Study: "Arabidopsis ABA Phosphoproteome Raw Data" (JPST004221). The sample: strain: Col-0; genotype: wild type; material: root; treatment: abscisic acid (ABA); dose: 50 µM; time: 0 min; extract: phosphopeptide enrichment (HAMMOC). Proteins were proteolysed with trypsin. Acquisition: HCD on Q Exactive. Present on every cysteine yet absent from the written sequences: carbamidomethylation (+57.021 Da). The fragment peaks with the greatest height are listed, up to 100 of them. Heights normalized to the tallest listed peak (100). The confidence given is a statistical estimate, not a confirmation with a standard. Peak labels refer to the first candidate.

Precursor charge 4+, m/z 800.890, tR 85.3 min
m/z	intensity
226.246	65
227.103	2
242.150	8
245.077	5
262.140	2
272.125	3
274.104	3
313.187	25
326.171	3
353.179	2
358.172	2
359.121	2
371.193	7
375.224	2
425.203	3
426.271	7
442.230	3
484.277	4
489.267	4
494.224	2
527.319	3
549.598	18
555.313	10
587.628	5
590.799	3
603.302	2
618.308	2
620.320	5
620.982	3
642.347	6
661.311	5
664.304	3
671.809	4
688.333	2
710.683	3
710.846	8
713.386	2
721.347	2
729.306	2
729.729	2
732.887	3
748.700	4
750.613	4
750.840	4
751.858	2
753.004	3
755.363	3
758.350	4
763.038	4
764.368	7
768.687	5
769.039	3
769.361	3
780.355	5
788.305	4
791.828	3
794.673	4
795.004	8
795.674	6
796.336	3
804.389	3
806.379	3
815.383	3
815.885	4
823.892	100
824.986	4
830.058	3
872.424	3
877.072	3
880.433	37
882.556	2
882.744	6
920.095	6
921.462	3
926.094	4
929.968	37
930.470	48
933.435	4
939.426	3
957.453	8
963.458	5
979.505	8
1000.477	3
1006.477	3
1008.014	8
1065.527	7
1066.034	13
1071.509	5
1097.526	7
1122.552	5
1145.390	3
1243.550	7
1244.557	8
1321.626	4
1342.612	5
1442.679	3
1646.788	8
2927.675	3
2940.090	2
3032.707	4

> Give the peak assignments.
[(823.892, "y14(2+)"), (930.470, "y16(2+)+i"), (929.968, "y16(2+)"), (880.433, "y15(2+)"), (313.187, "b3"), (549.598, "y14(3+)"), (1066.034, "y19(2+)+i"), (555.313, "b5"), (1646.788, "y14"), (710.846, "y12(2+)"), (957.453, "b9"), (979.505, "y17(2+)"), (1244.557, "b12+i"), (1008.014, "y18(2+)"), (242.150, "int. LQ"), (426.271, "b4"), (371.193, "int. QLE"), (1243.550, "b12"), (1065.527, "y19(2+)"), (882.744, "y24(3+)"), (642.347, "b6"), (1122.552, "y20(2+)"), (963.458, "y26(3+)"), (1342.612, "b13"), (620.320, "y16(3+)"), (245.077, "int. DE"), (661.311, "y11(2+)"), (748.700, "y20(3+)"), (489.267, "y4"), (1321.626, "y11"), (484.277, "int. LQLE"), (815.885, "y14-17(2+)+i"), (921.462, "y16-17(2+)"), (815.383, "y14-17(2+)"), (830.058, "y22(3+)"), (527.319, "a5"), (710.683, "y19(3+)"), (326.171, "int. PEV"), (272.125, "int. N[Deamidated]GV"), (274.104, "int. SAD"), (1000.477, "b19-17(2+)"), (664.304, "int. PEVHNS"), (359.121, "int. DEN"), (262.140, "y2"), (353.179, "int. QLE-18"), (618.308, "y5"), (227.103, "int. PE"), (375.224, "y3"), (713.386, "b7")]

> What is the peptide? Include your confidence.
ALQLESADENN[Deamidated]GVVIPEVHNSHEVENLDK, 98%